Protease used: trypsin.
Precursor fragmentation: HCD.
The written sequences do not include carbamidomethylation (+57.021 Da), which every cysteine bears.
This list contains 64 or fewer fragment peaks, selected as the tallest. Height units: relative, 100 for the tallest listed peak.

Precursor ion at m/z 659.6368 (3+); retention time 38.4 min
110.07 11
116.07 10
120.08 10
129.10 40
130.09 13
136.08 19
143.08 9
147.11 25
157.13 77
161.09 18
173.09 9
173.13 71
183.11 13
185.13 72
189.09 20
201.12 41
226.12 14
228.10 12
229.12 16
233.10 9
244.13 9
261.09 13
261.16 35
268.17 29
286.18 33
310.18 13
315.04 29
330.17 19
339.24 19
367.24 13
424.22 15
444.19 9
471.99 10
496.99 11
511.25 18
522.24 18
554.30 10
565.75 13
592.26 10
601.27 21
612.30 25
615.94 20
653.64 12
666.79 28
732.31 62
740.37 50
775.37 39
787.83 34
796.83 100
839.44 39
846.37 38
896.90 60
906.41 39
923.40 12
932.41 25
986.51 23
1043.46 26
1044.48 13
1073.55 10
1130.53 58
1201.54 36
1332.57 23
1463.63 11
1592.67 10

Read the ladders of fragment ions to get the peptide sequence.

Precursor record: m/z 659.6368 | charge 3+ | neutral mass 1975.889 Da.

The y series is read from the C-terminus and starts from water plus a proton (19.018):
y1 147.11: +128.09 = K
y2 261.16: +114.05 = N
y3 424.22: +163.06 = Y
y4 511.25: +87.03 = S
y5 612.30: +101.05 = T
y6 775.37: +163.07 = Y
y7 906.41: +131.04 = M
y8 1043.46: +137.05 = H
y10 1201.54: +158.08 = tentatively A + S, or G + T, order unknown
y11 1332.57: +131.03 = M
y12 1463.63: +131.06 = M
y13 1592.67: +129.04 = E
Difference between MH+ and the last y ion: 384.23 = an open gap

b ladder, read from the N-terminal end, beginning with a proton (1.007):
b2 185.13: +184.12 = tentatively A + L/I, order unknown
b3 286.18: +101.05 = T

Given the precursor mass, the b ion at 286.18 and the y ion at 1592.67 break bonds that are 99.05 apart: V

The steps fix {184.12}TVEMM{158.08}HMYTSYNK, where a mass stands for residues that they leave open.

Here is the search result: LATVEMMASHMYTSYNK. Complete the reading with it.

184.12: LA, 184.121 by calculation
158.08: AS, 158.069 by calculation
Total: 1975.884 Da calculated, 1975.889 Da from the precursor.

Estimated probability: 0.99
Fragment matches: immonium H at 110.07; y1-H2O at 129.10; y1-NH3 at 130.09; immonium Y at 136.08; y1 at 147.11; a2 at 157.13; internal TS-CO at 161.09; internal AT at 173.09; internal TV-CO at 173.13; internal TV-H2O at 183.11; b2 at 185.13; internal TS at 189.09; internal TV at 201.12; internal VE at 229.12; internal EM-CO at 233.10; y2-NH3 at 244.13; internal EM at 261.09; y2 at 261.16; b3-H2O at 268.17; b3 at 286.18; internal TVE at 330.17; b4-H2O at 367.24; y3 at 424.22; y4 at 511.25; y8++ at 522.24; y9++ at 565.75; y10++ at 601.27; y5 at 612.30; precursor-H2O+++ at 653.64; y11++ at 666.79; y12++ at 732.31; y6 at 775.37; y13-H2O++ at 787.83; y13++ at 796.83; y14++ at 846.37; y15++ at 896.90; y7 at 906.41; y16-H2O++ at 923.40; y16++ at 932.41; y8 at 1043.46; y10 at 1201.54; y11 at 1332.57; y12 at 1463.63; y13 at 1592.67